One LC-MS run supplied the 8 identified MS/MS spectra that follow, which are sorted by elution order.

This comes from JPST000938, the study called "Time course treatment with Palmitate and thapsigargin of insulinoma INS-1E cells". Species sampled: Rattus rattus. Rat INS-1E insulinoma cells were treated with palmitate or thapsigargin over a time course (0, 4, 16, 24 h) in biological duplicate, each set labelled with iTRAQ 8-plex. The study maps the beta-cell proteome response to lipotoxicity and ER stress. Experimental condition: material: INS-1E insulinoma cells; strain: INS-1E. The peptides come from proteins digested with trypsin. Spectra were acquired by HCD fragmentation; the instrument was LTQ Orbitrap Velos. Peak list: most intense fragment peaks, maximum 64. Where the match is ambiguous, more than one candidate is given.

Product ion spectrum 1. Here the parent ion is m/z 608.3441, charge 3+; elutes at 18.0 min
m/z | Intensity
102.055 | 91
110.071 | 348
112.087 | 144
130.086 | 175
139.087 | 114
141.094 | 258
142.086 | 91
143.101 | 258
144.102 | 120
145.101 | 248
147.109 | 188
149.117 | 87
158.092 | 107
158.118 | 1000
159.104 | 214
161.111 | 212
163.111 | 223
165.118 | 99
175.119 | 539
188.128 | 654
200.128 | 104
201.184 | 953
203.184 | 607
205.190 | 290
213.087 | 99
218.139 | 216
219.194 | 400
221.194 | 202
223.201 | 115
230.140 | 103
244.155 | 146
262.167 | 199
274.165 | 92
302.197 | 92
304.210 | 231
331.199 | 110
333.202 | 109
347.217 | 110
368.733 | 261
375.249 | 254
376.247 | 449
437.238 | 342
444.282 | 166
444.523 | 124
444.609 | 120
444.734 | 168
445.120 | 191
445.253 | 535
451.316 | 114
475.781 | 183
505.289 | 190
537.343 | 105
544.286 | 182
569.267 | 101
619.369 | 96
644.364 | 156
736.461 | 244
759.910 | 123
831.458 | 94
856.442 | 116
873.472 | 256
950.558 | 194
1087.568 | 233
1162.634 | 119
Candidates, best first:
1) [iTRAQ8plex]-AERPDVDEK[iTRAQ8plex]R (prob. 0.99)
PTMs: an iTRAQ 8-plex tag on the N-terminus and an iTRAQ 8-plex tag on K9
Mass error: -2.9 ppm
Fragment assignments:
102.055,immonium E
112.087,immonium R-NH3
158.092,y1-NH3+
175.119,y1+
304.210,y2++
331.199,b3++
368.733,y3++
376.247,b1+
437.238,b5++
475.781,y5++
505.289,b2+
544.286,b7++
644.364,b3-NH3+
736.461,y3+
856.442,b5-NH3+
873.472,b5+
950.558,y5+
1087.568,b7+
1162.634,y7+

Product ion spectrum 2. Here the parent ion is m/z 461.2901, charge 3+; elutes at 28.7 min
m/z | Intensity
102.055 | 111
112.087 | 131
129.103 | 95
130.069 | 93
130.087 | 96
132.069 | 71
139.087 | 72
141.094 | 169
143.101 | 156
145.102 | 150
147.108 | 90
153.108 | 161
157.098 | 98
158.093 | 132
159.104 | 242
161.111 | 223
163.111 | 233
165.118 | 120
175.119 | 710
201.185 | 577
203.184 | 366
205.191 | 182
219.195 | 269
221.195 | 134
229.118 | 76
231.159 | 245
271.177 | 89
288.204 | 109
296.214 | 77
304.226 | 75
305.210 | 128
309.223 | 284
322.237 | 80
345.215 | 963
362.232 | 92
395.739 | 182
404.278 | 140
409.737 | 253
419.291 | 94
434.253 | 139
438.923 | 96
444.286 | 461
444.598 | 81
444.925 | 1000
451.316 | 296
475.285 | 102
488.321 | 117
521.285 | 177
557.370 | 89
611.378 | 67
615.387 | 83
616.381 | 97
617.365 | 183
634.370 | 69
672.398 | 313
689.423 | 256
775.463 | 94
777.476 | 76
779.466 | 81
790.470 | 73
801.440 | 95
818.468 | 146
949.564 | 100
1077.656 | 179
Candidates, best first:
1) [iTRAQ8plex]-GPTPPALVGIR (prob. 0.85)
PTMs: an iTRAQ 8-plex tag on the N-terminus
Mass error: +6.4 ppm
Fragment assignments:
112.087,immonium R-NH3
158.093,y1-NH3+
175.119,y1+
271.177,y2-NH3+
288.204,y2+
305.210,cleaved tag
345.215,y3+
362.232,b1+
444.286,y4+
557.370,y5+
611.378,y6-NH3+

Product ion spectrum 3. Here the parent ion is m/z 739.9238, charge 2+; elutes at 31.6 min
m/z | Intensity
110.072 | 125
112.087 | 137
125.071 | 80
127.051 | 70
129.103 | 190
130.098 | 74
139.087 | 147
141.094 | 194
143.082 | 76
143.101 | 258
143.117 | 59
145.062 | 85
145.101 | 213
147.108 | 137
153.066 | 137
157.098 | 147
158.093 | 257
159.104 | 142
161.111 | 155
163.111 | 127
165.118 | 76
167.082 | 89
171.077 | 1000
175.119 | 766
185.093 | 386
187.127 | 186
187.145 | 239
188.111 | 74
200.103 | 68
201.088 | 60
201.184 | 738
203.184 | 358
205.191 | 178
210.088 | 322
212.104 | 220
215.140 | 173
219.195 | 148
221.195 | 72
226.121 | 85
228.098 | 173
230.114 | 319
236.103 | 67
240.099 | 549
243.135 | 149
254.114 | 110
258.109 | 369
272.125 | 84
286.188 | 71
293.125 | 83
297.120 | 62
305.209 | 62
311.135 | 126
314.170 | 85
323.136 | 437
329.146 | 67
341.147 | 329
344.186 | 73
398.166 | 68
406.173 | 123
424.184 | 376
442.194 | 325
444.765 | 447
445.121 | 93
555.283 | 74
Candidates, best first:
1) [Acetyl]-AGSTTIEAVK[iTRAQ8plex]R (prob. 0.90)
PTMs: acetylation on the N-terminus and an iTRAQ 8-plex tag on K10
Mass error: -5.2 ppm
Fragment assignments:
112.087,immonium R-NH3
143.082,a2+
153.066,b2-H2O+
158.093,y1-NH3+
171.077,b2+
175.119,y1+
230.114,a3+
240.099,b3-H2O+
258.109,b3+
305.209,cleaved tag
314.170,int IEA
341.147,b4-H2O+
344.186,int TIE
442.194,b5-H2O+
444.765,y5-H2O++
555.283,b6-H2O+

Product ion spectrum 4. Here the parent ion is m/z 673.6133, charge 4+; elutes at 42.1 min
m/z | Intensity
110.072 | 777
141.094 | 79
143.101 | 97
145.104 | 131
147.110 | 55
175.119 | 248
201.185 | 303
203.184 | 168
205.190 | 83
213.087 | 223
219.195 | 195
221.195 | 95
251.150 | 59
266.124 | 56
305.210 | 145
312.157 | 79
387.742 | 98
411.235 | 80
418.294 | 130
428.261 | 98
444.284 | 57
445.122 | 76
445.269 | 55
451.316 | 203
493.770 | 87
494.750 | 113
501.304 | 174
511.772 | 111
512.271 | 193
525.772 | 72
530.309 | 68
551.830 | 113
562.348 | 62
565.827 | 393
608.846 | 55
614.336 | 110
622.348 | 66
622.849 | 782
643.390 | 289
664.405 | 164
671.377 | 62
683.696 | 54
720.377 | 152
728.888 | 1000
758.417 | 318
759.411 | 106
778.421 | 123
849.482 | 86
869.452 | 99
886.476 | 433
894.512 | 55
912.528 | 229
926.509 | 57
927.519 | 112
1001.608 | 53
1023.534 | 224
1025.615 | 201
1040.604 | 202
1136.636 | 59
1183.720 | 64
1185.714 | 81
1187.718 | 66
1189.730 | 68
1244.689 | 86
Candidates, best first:
1) [iTRAQ8plex]-ARLELNENPDVLHQDIQQVR (prob. 0.99)
PTMs: an iTRAQ 8-plex tag on the N-terminus
Mass error: -6.2 ppm
Fragment assignments:
110.072,immonium H
175.119,y1+
213.087,int PD
251.150,int LH
266.124,int HQ
305.210,cleaved tag
312.157,int PDV
387.742,b4++
444.284,b5++
501.304,b6++
512.271,y8++
530.309,y4+
565.827,b7++
614.336,b8-NH3++
622.849,b8++
643.390,y5+
671.377,b9++
683.696,b15+++
720.377,b10-NH3++
728.888,b10++
758.417,y6+
759.411,y6+ iso1
778.421,b11++
869.452,y7-NH3+
886.476,y7+
1001.608,b6+
1023.534,y8+
1244.689,b8+

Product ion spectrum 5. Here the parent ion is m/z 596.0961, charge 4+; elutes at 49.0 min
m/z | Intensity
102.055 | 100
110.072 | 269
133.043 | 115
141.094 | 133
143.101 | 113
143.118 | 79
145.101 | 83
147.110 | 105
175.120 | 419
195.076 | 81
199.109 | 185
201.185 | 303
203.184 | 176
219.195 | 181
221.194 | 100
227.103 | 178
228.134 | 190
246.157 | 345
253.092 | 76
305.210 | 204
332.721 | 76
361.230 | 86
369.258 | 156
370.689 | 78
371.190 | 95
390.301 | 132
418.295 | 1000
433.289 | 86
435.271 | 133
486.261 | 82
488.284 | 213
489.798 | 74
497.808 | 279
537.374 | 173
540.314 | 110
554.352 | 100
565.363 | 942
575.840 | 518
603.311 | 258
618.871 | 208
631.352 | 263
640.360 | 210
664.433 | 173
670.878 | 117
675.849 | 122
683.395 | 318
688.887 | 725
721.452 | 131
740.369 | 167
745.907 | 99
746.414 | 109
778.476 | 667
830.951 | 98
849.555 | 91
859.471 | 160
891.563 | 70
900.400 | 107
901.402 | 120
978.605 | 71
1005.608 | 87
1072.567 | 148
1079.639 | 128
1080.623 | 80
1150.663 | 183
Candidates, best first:
1) [iTRAQ8plex]-IFVGGLNPEATEEK[iTRAQ8plex]IR (prob. 0.99)
PTMs: an iTRAQ 8-plex tag on the N-terminus and an iTRAQ 8-plex tag on K14
Mass error: -1.0 ppm
Fragment assignments:
102.055,immonium E
175.120,y1+
199.109,int PE-CO
227.103,int PE
228.134,int LN
305.210,cleaved tag
390.301,a1+
418.295,b1+
489.798,y5++
537.374,a2+
540.314,y6++
565.363,b2+
575.840,y7++
631.352,y8-H2O++
640.360,y8++
664.433,b3+
688.887,y9++
721.452,b4+
745.907,y10++
746.414,y10++ iso1
778.476,b5+
830.951,y12++
849.555,y4+
859.471,y13++
891.563,b6+
978.605,y5+
1005.608,b7+
1079.639,y6+
1150.663,y7+
Likely also present: [iTRAQ8plex]-K[iTRAQ8plex]QELEEIC[Carbamidomethyl]HDLEAR (4+, m/z 595.32): y2+ 246.157, y4+ 488.284, y5+ 603.311, y6+ 740.369, y7+ 900.400

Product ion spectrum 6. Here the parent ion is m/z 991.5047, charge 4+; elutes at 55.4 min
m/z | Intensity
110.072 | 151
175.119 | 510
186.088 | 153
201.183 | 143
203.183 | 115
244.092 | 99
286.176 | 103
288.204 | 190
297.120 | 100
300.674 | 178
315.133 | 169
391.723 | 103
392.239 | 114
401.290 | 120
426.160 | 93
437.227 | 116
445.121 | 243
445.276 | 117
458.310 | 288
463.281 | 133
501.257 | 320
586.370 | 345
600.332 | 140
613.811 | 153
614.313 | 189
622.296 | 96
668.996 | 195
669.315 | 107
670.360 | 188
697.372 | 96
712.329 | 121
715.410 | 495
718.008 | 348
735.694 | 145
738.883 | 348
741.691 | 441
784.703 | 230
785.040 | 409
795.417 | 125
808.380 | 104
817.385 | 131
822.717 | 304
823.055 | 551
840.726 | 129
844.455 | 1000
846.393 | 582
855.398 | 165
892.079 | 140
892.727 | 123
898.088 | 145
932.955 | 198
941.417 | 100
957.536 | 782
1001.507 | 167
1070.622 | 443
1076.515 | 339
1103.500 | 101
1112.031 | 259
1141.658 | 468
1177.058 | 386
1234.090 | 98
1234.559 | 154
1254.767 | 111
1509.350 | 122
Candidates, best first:
1) [iTRAQ8plex]-SAHLC[Carbamidomethyl]QPAGIHIC[Carbamidomethyl]DGTEAENAATLALLEEQGLIR (prob. 0.99)
PTMs: an iTRAQ 8-plex tag on the N-terminus, carbamidomethylation on C5 and carbamidomethylation on C13
Mass error: -0.9 ppm
Fragment assignments:
110.072,immonium H
175.119,y1+
186.088,int NA
244.092,int EN
286.176,int ATL
288.204,y2+
297.120,int AEN-H2O
300.674,b3++
315.133,int AEN
392.239,b1+
401.290,y3+
437.227,b5++
445.276,b2-H2O+
458.310,y4+
463.281,b2+
501.257,b6++
586.370,y5+
600.332,b3+
613.811,b9++
614.313,b9++ iso1
622.296,b14+++
670.360,b10++
715.410,y6+
718.008,b17+++
738.883,b11++
741.691,b18+++
784.703,b19+++
785.040,b19+++ iso1
795.417,b12++
822.717,b20+++
823.055,b20+++ iso1
844.455,y7+
846.393,b21+++
932.955,b14++
957.536,y8+
1001.507,b6+
1070.622,y9+
1076.515,b17++
1103.500,b18-NH3++
1112.031,b18++
1141.658,y10+
1254.767,y11+

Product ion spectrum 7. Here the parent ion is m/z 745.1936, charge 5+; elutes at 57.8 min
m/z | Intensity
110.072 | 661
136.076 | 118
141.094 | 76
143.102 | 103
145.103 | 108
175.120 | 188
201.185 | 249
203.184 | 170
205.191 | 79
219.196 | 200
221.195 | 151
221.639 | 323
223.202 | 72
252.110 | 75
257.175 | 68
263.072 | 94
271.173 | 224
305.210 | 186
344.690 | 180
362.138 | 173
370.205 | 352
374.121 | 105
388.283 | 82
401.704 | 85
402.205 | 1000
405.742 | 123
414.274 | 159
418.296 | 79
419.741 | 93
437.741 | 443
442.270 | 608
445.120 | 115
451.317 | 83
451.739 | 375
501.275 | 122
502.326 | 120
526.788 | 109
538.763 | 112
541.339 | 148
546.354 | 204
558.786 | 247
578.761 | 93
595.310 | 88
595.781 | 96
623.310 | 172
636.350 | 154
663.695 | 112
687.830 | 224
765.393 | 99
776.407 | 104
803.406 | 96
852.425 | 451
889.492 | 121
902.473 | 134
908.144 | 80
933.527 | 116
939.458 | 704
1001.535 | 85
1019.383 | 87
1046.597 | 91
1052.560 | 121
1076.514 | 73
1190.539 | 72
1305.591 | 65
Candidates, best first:
1) [iTRAQ8plex]-HVM[Oxidation]DVVDEELSK[iTRAQ8plex]LALLDNHSSEFNVTR (prob. 0.99)
PTMs: an iTRAQ 8-plex tag on the N-terminus, oxidation on M3 and an iTRAQ 8-plex tag on K12
Mass error: +2.0 ppm
Fragment assignments:
110.072,immonium H
175.120,y1+
221.639,b1++
252.110,int NH
263.072,int M[Oxidation]D
271.173,b2++
305.210,cleaved tag
344.690,b3++
362.138,int VM[Oxidation]D
374.121,int DEE
402.205,b4++
414.274,a1+
442.270,b1+
451.739,b5++
501.275,b6++
538.763,y9++
541.339,b2+
558.786,b7++
595.781,y10++
623.310,b8++
636.350,y5+
687.830,b9++
765.393,y6+
803.406,b4+
852.425,y7+
902.473,b5+
939.458,y8+
1001.535,b6+
1052.560,b7-CH4SO+
1076.514,y9+
1190.539,y10+
1305.591,y11+

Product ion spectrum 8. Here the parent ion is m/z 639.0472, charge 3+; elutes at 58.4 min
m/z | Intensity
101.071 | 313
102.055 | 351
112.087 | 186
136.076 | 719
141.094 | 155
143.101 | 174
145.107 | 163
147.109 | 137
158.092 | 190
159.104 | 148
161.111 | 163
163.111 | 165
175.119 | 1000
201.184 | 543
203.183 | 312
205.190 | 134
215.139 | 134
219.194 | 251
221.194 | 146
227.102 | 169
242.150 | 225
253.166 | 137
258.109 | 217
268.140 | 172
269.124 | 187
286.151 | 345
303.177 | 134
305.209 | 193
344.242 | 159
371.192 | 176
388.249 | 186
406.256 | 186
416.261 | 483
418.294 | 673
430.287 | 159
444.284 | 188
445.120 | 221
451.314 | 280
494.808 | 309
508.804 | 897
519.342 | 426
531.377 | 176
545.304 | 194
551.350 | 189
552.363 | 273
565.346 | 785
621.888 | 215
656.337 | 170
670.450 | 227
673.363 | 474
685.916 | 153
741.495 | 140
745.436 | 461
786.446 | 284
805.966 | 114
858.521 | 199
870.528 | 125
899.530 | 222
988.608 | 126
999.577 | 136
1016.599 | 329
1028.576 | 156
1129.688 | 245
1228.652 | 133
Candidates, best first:
1) [iTRAQ8plex]-LLRAEELIQEIQR (prob. 0.99)
PTMs: an iTRAQ 8-plex tag on the N-terminus
Mass error: -0.4 ppm
Fragment assignments:
101.071,immonium Q
102.055,immonium E
112.087,immonium R-NH3
158.092,y1-NH3+
175.119,y1+
242.150,int IQ
258.109,int QE
286.151,y2-NH3+
303.177,y2+
305.209,cleaved tag
344.242,b3++
371.192,int IQE
416.261,y3+
418.294,b1+
444.284,b5++
508.804,b6++
531.377,b2+
545.304,y4+
565.346,b7++
621.888,b8++
656.337,y5-NH3+
670.450,b3-NH3+
673.363,y5+
685.916,b9++
741.495,b4-NH3+
786.446,y6+
870.528,b5-NH3+
899.530,y7+
988.608,a6+
999.577,b6-NH3+
1016.599,b6+
1028.576,y8+
1129.688,b7+
1228.652,y10+